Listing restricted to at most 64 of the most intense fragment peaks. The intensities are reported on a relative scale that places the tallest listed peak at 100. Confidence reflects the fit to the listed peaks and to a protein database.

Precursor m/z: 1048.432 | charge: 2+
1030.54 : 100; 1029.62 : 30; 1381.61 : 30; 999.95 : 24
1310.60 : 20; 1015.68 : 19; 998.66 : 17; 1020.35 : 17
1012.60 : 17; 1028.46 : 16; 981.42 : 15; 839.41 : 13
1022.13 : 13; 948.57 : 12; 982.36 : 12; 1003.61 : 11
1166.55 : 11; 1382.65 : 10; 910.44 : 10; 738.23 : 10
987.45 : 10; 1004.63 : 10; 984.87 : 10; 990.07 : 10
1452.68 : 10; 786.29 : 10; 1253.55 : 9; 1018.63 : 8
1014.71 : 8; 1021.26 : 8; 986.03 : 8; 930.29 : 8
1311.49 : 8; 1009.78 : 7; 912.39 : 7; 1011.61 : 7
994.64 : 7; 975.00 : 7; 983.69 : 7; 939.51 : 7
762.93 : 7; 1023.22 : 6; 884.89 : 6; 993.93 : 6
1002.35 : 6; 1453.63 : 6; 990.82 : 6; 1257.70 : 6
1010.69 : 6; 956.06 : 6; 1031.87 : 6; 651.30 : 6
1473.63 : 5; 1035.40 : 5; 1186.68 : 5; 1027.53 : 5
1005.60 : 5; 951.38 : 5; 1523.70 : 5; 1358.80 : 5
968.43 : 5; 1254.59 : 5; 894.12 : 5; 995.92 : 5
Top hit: AEEGADAAAGSGGAAATSSGGDC[Carbamidomethyl]R (99%)
Modifications: carbamidomethylation on C23
Matched intensity: 34%
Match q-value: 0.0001
Protein: Galactose oxidase (CHLRE_16g685500v5, A0A2K3CUS2)
Neutral mass: 2094.849 Da
Ions assigned:
1381.61: y16
1310.60: y15
981.42: y10
839.41: y8
948.57: y22(2+)
982.36: y10+i
1166.55: y13
1382.65: y16+i
910.44: y9
738.23: y7
987.45: b12
1452.68: y17
786.29: b9
1253.55: y14
930.29: b11
1311.49: y15+i
912.39: b11-H2O
1453.63: y17+i
1257.70: b16
651.30: y6
1035.40: y11-NH3
1186.68: b15
1523.70: y18
1254.59: y14+i

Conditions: Species: Chlamydomonas reinhardtii. Sample conditions: run type: fraction series; material: whole cells; fraction: 50. The enzyme used for digestion was trypsin. Fragmentation: CID. Fragment m/z values are accurate only to about 0.5.